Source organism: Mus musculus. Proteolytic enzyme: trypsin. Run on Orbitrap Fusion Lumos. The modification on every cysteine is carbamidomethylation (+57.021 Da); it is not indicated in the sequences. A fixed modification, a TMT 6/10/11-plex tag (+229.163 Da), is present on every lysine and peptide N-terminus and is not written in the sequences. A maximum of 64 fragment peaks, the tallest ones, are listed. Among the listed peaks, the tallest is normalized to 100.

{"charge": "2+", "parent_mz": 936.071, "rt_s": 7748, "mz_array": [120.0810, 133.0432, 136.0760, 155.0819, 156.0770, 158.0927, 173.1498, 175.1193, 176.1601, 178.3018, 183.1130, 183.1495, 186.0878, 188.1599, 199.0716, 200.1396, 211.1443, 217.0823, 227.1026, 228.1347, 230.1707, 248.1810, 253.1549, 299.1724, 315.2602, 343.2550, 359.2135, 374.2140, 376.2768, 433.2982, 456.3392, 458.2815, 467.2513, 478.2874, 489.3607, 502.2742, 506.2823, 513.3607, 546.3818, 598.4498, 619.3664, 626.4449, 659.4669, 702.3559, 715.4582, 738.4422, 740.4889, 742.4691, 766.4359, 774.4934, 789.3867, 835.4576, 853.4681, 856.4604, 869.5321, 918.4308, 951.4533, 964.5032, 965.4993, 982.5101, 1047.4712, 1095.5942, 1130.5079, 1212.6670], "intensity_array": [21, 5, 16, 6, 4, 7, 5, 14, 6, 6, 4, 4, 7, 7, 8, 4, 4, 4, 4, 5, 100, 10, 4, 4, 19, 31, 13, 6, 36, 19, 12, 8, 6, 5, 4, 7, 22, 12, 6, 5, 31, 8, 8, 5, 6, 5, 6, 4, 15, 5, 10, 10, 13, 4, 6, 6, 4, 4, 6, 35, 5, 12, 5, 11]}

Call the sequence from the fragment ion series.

Precursor m/z = 936.071, charge = 2+, neutral mass = 1870.127 Da.

y ladder (C-terminus first), start = water + proton (19.018):
y1 376.2768: +357.2590 = K(+229.16)
y2 433.2982: +57.0214 = G
y3 546.3818: +113.0836 = L/I
y4 659.4669: +113.0851 = L/I
y5 774.4934: +115.0265 = D
The gap from the last y ion to the whole peptide (MH+) is 1096.64, which corresponds to an unassigned stretch

b series (read from the N-terminus; start 1.007, a proton):
b1 343.2550: +342.2477 = L/I with the terminal +229.16
b2 456.3392: +113.0842 = L/I
b3 513.3607: +57.0215 = G
b4 626.4449: +113.0842 = L/I
b5 740.4889: +114.0440 = N
b6 869.5321: +129.0432 = E
b? 1212.6670: +343.1349 = an unassigned stretch

The complement of y 774.4934 lies 228.12 from b 869.5321: a gap consistent with D + L/I, or E + V

These steps get as far as LLGLNE{228.12}DLLGK, leaving the gaps open. Leu and Ile weigh the same, so both are written L.

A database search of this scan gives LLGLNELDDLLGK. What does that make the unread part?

- LD: calculated 228.111, observed 228.12
Calculated mass 1870.118 Da; observed 1870.127 Da.

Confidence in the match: 99%
Assignments: y1 +K (376.2768) | y2 +G (433.2982) | y3 +L (546.3818) | y4 +L (659.4669) | y5 +D (774.4934) | b1 +L (343.2550) | b2 +L (456.3392) | b3 +G (513.3607) | b4 +L (626.4449) | b5 +N (740.4889) | b6 +E (869.5321) | b9 +LDD (1212.6670) | a1 (315.2602) | a4 (598.4498) | tag ion (230.1707)